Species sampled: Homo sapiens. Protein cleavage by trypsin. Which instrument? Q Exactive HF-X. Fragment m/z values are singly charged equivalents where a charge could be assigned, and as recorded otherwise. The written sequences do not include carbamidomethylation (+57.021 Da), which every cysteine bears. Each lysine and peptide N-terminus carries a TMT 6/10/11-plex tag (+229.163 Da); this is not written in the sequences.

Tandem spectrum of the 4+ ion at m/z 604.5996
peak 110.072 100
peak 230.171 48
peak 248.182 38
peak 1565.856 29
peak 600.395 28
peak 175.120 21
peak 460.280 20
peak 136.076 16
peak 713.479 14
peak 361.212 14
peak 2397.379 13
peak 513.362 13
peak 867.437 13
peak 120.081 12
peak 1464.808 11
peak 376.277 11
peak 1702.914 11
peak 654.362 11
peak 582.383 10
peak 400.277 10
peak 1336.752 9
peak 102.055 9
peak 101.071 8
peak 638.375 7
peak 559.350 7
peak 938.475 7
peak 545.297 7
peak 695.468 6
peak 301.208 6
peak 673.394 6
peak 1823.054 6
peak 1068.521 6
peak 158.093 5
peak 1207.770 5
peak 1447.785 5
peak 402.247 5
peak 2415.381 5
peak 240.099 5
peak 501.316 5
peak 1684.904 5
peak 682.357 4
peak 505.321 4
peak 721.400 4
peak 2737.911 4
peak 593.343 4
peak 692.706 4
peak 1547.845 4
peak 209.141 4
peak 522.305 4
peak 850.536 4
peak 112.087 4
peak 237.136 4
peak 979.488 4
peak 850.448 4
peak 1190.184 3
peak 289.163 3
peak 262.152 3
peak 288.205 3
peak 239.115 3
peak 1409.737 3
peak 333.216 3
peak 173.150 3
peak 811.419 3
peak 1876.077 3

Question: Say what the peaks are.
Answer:
imm Q	101.071
imm E	102.055
imm H	110.072
imm R-NH3	112.087
imm F	120.081
y1-NH3+	158.093
y1+	175.120
whole tag	230.171
HT internal	239.115
y2+	262.152
b1+	301.208
b2+	400.277
b3+	513.362
y4+	522.305
b4-H2O+	582.383
y5+	593.343
b4+	600.395
b5-H2O+	695.468
b5+	713.479
y6+	721.400
y7+	850.448
b6+	850.536
y8+	979.488
y9+	1336.752
y10-NH3+	1447.785
y10+	1464.808
y11-H2O+	1547.845
y11+	1565.856
y12-H2O+	1684.904
y12+	1702.914
b12+	1823.054
b13-H2O+	1876.077
parent+	2415.381

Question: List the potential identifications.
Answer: AVLSLHTQKEEQAFLSR, 99%

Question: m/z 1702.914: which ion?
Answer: You are looking at y12+ at m/z 1702.914, which corresponds to the last 12 residues (HTQKEEQAFLSR), charge 1+.